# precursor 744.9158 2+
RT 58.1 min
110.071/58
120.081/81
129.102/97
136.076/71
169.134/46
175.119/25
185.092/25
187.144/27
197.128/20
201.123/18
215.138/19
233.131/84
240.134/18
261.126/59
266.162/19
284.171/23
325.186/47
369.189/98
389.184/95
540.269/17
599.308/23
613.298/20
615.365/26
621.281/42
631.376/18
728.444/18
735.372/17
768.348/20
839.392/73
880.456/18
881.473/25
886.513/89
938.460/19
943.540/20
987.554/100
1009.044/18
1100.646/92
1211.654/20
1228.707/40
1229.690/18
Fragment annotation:
284.171  y2 +HK
615.365  y5 +AFL
728.444  y6 +I
886.513  y8 +SA
987.554  y9 +T
1100.646  y10 +L
1228.707  y11 +Q
261.126  b2 +M[+15.9949]L
389.184  b3 +Q
129.102  y1-H2O
266.162  y2-H2O
197.128  b2-CH4SO
325.186  b3-CH4SO
233.131  a2
187.144  LT-CO internal
215.138  LT internal
110.071  imm. H
120.081  imm. F
Likeliest peptide: M[+15.9949]LQLTSAIAFLHK 0.99
Modifications: oxidation on M1; Molecular formula: C68H113N17O18S; Calculated mass: 1487.8170 Da; Error: +0.0 ppm; Share of listed intensity explained: 60%; Bond coverage: 7 of 12; From protein: Serine/threonine-protein kinase 35 (STK35, Q8TDR2); Neutral mass: 1487.817 Da; Order not fixed by the main ion series: M1-L2, S6-A7, A9-L11, H12-K13

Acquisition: The biological material was derived from Homo sapiens. The peptide ions were fragmented by HCD.